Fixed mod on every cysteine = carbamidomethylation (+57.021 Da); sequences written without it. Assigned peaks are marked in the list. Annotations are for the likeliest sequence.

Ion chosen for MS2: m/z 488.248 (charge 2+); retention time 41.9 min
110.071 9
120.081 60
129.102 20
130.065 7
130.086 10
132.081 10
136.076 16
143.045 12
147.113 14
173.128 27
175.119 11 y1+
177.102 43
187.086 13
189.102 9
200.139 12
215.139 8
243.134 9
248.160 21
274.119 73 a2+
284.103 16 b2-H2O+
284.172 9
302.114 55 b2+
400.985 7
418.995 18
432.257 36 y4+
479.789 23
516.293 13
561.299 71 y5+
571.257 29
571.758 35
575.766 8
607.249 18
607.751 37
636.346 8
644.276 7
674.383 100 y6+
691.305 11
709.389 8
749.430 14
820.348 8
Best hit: DWLEGTVR
Confidence: almost certain
Mods: none | Elemental formula: C43H66N12O14 | Matched intensity: 39% | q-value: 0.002 | Protein match: Neutrophil cytosol factor 4 (NCF4, Q15080) | Protein positions: 206-213 | Stretches of unproven order: D1-W2, G5-V7

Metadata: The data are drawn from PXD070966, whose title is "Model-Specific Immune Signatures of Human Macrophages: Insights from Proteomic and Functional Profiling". The sample comes from Homo sapiens. Conditions of this sample: material: PBMC-derived macrophages; treatment: IFN-gamma; dose: 10 ng/mL; time: 48 h; medium: RPMI-1640 with 5% human serum and M-CSF. enzyme=trypsin. Instrument = Orbitrap Exploris 480; fragmentation = HCD.